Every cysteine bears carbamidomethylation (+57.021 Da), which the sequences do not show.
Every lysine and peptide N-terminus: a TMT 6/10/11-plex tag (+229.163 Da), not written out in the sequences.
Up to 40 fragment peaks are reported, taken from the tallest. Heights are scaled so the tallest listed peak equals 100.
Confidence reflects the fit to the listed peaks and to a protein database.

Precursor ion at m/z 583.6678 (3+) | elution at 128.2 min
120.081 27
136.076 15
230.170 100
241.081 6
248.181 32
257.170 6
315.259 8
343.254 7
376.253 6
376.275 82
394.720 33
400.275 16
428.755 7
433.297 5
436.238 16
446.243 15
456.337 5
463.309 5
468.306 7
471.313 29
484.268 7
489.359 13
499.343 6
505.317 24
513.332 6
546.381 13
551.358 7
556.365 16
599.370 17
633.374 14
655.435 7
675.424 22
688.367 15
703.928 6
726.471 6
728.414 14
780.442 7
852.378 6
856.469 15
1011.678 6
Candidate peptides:
#1 GIAQEQLFQEK (firm)
Calculated mass: 1747.9874 Da
Explained intensity: 53%
Protein match: Ubiquitin carboxyl-terminal hydrolase 54 (USP54, Q70EL1)
Organism: Homo sapiens
Observed mass: 1747.982 Da
Residues the ladder does not order: G1-I2
Peak labels:
  120.081 imm(F)
  230.170 tag ion
  376.275 y1
  400.275 b2
  471.313 b3
  505.317 y2
  599.370 b4
  633.374 y3
  728.414 b5
  780.442 y4
  856.469 b6

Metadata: Taxonomy: Homo sapiens. Conditions of this sample: material: lung tissue; clinical group: never-smoker lung adenocarcinoma without EGFR or ALK alteration; extract: tryptic peptides, high-pH reversed-phase fraction, global proteome; fraction: 12. Proteolytic enzyme: trypsin. Mass spectrometer: Q Exactive. Fragmentation method: HCD.